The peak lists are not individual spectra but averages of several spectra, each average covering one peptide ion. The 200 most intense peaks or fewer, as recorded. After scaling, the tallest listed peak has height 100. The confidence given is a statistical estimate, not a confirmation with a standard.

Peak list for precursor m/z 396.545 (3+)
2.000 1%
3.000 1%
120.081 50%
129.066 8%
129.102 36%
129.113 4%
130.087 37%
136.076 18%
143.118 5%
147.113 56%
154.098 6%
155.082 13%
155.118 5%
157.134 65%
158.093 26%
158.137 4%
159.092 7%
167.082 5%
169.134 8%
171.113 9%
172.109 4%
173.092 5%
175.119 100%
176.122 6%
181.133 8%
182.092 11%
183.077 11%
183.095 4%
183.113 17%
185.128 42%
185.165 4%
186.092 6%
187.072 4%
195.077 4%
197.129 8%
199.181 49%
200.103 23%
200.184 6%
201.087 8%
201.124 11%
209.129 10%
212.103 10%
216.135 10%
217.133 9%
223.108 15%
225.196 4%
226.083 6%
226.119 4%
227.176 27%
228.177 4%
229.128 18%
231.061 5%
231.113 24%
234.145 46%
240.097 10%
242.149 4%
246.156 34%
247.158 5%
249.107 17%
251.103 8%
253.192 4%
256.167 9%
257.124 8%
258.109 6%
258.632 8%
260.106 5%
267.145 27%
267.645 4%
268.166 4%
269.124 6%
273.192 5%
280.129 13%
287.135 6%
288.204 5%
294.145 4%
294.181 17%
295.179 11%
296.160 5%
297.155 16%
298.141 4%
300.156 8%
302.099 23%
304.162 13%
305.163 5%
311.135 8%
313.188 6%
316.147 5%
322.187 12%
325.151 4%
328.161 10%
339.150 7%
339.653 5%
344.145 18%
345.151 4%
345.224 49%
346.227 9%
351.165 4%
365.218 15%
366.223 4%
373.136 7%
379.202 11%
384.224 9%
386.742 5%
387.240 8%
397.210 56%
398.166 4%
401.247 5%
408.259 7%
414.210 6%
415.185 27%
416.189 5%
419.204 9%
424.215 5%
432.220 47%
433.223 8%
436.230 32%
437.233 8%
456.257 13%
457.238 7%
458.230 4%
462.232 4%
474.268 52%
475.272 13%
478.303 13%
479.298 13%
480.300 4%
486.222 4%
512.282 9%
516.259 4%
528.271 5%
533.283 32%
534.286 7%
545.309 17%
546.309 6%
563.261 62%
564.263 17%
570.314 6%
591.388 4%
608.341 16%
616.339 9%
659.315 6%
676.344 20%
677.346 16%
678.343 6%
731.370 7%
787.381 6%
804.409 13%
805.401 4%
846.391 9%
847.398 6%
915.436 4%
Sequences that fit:
#1 ALAQQLMQER, secure
Modified residues: none
Calculated monoisotopic mass: 1186.6128 Da
Explained intensity: 27%
Cleavages seen: 8 of 9
Organism: Escherichia coli
Fragment ions: imm(R) 129.113, a2 157.134, y1-17 158.093, a2 M+1 158.137, y1 175.119, y1 M+1 176.122, b2 185.128, b3 256.167, y2-17 287.135, y2 304.162, y2 M+1 305.163, internal LAQ 313.188, internal AQQ 328.161, b4 384.224, y3-18 414.210, y3 432.220, y3 M+1 433.223, b5 512.282, y4 563.261, y4 M+1 564.263, b6-17 608.341, y5-17 659.315, y5 676.344, y5 M+1 677.346, y5 M+2 678.343, y6-17 787.381, y6 804.409, y6 M+1 805.401, y7-17 915.436

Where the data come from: The biological source of the sample is Escherichia coli. Fragmentation used: HCD.